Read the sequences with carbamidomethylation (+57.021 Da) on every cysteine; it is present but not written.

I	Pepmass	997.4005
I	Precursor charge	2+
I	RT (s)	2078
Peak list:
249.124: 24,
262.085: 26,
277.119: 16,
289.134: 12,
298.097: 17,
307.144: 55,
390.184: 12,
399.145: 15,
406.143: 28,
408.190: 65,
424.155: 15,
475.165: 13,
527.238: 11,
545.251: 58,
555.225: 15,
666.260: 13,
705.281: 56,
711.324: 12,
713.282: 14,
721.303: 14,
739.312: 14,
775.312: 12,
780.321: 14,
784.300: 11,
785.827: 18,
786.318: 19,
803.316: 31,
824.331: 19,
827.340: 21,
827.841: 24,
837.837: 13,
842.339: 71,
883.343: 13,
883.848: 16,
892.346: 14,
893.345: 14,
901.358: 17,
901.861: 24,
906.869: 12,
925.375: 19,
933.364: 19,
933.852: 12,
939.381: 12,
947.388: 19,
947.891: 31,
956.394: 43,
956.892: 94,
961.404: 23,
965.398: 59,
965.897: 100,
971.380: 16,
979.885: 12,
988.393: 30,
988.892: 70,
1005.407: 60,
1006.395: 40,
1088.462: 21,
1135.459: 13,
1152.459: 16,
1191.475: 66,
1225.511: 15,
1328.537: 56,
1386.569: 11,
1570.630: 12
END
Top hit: EFM(ox)NQHWYHCHTCK
Confidence: 99%
Modified residues: oxidation on M3
Calculated monoisotopic mass: 1992.7818 Da
Precursor mass error: +2.3 ppm
Bond coverage: 10 of 13
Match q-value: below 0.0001
Order taken from the database: E1-F2, N4-Q5, C13-K14
Ion assignments:
- 249.124: a2
- 262.085: internal M(ox)N
- 277.119: b2
- 289.134: y2-H2O
- 298.097: internal HC
- 307.144: y2
- 390.184: y3-H2O
- 399.145: internal CHT
- 406.143: b3-H2O
- 408.190: y3
- 424.155: b3
- 527.238: y4-H2O
- 545.251: y4
- 666.260: b5
- 705.281: y5
- 739.312: b6-CH4SO
- 785.827: y11^2
- 803.316: b6
- 824.331: y6-H2O
- 842.339: y6
- 965.398: precursor-CH4SO^2
- 965.897: precursor-CH4SO^2 iso1
- 971.380: b7-H2O
- 988.393: precursor-H2O^2
- 988.892: precursor-NH3^2
- 1005.407: y7
- 1088.462: b8-CH4SO
- 1152.459: b8
- 1191.475: y8
- 1225.511: b9-CH4SO
- 1328.537: y9
- 1570.630: y11

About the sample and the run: Species sampled: Trichoplusia ni. The sample: strain: High Five cells; material: purified recombinant human UBR4/KCMF1/CALM1 complex with copurified insect proteins; extract: HisTrap affinity and size-exclusion purification. The protease here was trypsin. MS2 spectra: HCD, acquired on Orbitrap Exploris 480.